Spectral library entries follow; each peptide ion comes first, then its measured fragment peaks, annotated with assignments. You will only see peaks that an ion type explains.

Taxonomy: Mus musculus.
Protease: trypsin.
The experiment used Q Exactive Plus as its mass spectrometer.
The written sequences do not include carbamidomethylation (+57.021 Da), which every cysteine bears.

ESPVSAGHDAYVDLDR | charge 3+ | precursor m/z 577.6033
136.076 : 1.00 [Imm-Y]
169.133 : 0.28 [PV-CO internal]
175.119 : 0.14 [y1]
189.087 : 0.07 [a2]
197.128 : 0.09 [PV internal]
296.123 : 0.09 [b3-H2O]
403.230 : 0.15 [y3]
518.255 : 0.19 [y4]
552.258 : 0.11 [y9++]
580.769 : 0.08 [y10++]
616.293 : 0.06 [y11++]
617.326 : 0.18 [y5]
659.804 : 0.33 [y12++]
709.338 : 0.11 [y13++]
757.864 : 0.09 [y14++]
780.389 : 0.14 [y6]
851.424 : 0.19 [y7]
966.451 : 0.20 [y8]
Match probability: 99%

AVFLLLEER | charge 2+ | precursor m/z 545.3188
84.045 : 0.69 [Imm-E-H2O]
86.097 : 0.94 [Imm-L/I]
102.055 : 1.00 [Imm-E]
120.081 : 0.25 [Imm-F]
143.118 : 0.17 [a2]
171.113 : 0.12 [b2]
175.119 : 0.10 [y1]
318.181 : 0.08 [b3]
354.166 : 0.08 [LEE-H2O internal]
372.175 : 0.15 [LEE internal]
659.371 : 0.20 [y5]
772.455 : 0.10 [y6]
919.522 : 0.12 [y7]
Match probability: 99%

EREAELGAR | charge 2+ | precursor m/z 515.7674
84.045 : 0.11 [Imm-E-H2O]
86.097 : 0.33 [Imm-L/I]
102.055 : 0.19 [a1]
112.087 : 0.13 [Imm-R-NH3]
129.066 : 0.08 [GA internal]
158.092 : 0.21 [y1-NH3]
175.119 : 0.74 [y1]
269.123 : 0.17 [b2-NH3]
286.150 : 0.23 [b2]
299.138 : 0.18 [b5-H2O++]
303.176 : 0.17 [y3]
416.260 : 0.36 [y4]
442.732 : 0.11 [y8-NH3++]
451.246 : 0.80 [y8++]
506.762 : 1.00 [precursor-H2O++]
545.302 : 0.13 [y5]
615.271 : 0.21 [b5]
616.345 : 0.18 [y6]
727.369 : 0.08 [y7-H2O]
728.357 : 0.12 [b6]
745.379 : 0.28 [y7]
785.377 : 0.11 [b7]
828.421 : 0.10 [a8]
856.416 : 0.15 [b8]
Match probability: 99%

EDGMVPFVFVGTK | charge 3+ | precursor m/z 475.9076
104.053 : 0.07 [Imm-M]
120.081 : 1.00 [Imm-F]
129.102 : 0.21 [y1-H2O]
130.086 : 0.07 [y1-NH3]
147.113 : 0.17 [y1]
267.158 : 0.20 [y5-H2O++]
302.098 : 0.14 [b3]
305.180 : 0.32 [y3]
404.249 : 0.25 [y4]
415.129 : 0.07 [b4-H2O]
447.758 : 0.14 [y8++]
551.317 : 0.35 [y5]
650.383 : 0.18 [y6]
797.455 : 0.14 [y7]
Match probability: 99%

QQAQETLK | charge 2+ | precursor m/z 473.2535
74.061 : 0.15 [Imm-T]
84.045 : 0.68 [Imm-E-H2O]
84.081 : 0.77 [Imm-K-NH3]
86.097 : 1.00 [Imm-L/I]
101.071 : 0.36 [a1]
102.055 : 0.20 [Imm-E]
129.102 : 0.75 [y1-H2O]
130.086 : 0.46 [y1-NH3]
147.113 : 0.72 [y1]
240.097 : 0.46 [b2-NH3]
260.198 : 0.12 [y2]
311.137 : 0.18 [b3-NH3]
361.246 : 0.17 [y3]
464.249 : 0.63 [precursor-H2O++]
490.289 : 0.17 [y4]
601.323 : 0.13 [y5-NH3]
618.339 : 0.14 [y5]
668.301 : 0.16 [b6-H2O]
689.380 : 0.45 [y6]
Match probability: 99%